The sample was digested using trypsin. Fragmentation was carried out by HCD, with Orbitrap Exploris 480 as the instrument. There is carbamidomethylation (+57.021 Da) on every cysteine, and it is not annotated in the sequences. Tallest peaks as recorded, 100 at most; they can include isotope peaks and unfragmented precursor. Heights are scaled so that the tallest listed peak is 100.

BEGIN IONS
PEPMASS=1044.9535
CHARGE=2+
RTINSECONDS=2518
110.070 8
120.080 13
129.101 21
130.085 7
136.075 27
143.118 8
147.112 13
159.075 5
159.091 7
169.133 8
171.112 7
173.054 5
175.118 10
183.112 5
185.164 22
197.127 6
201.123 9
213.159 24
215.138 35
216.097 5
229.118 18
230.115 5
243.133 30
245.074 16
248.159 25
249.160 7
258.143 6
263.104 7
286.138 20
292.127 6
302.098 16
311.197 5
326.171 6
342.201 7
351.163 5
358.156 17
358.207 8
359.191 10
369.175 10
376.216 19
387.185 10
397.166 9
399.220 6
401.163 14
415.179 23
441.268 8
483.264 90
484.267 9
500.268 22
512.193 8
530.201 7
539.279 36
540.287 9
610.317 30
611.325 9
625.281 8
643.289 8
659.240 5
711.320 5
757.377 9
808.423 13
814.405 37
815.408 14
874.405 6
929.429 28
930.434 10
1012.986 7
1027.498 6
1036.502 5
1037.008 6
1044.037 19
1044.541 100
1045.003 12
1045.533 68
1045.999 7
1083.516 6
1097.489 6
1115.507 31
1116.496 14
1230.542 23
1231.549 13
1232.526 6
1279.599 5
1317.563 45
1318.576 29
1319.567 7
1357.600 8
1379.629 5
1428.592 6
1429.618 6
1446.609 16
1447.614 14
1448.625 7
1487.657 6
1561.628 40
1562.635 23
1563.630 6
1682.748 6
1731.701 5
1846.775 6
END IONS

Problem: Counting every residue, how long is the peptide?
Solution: Residues: 18.

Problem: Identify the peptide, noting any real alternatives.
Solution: IEDGLDESDWDGFAYQTK
Match probability: 99%
Close rivals: none

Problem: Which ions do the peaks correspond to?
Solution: y11 = 1317.563 | y13 = 1561.628 | y7 = 814.405 | y4 = 539.279 | a2 = 215.138 | y9 = 1115.507 | y5 = 610.317 | b2 = 243.133 | y11 isotope = 1318.576 | y8 = 929.429 | imm(Y) = 136.075 | y2 = 248.159 | b4 = 415.179 | y10 = 1230.542 | y13 isotope = 1562.635 | y1-H2O = 129.101 | DGL internal = 286.138 | y3 = 376.216 | LD internal = 229.118 | b3 = 358.156 | y12 = 1446.609 | EDG internal = 302.098 | ED internal = 245.074 | y12 isotope = 1447.614 | DGLD internal = 401.163 | y7 isotope = 815.408 | imm(F) = 120.080 | y1 = 147.112 | y10 isotope = 1231.549 | y8 isotope = 930.434 | a4 = 387.185 | y3-NH3 = 359.191 | b4-H2O = 397.166 | y4 isotope = 540.287 | LD-CO internal = 201.123 | y6 = 757.377 | y5 isotope = 611.325 | b6 = 643.289 | y3-H2O = 358.207 | b6-H2O = 625.281 | GL-CO internal = 143.118 | y1-NH3 = 130.085 | GL internal = 171.112 | imm(W) = 159.091 | y12 2nd isotope = 1448.625 | y2 isotope = 249.160 | y12-H2O = 1428.592 | y16 = 1846.775 | YQ internal = 292.127 | y13 2nd isotope = 1563.630 | y9-H2O = 1097.489 | DG internal = 173.054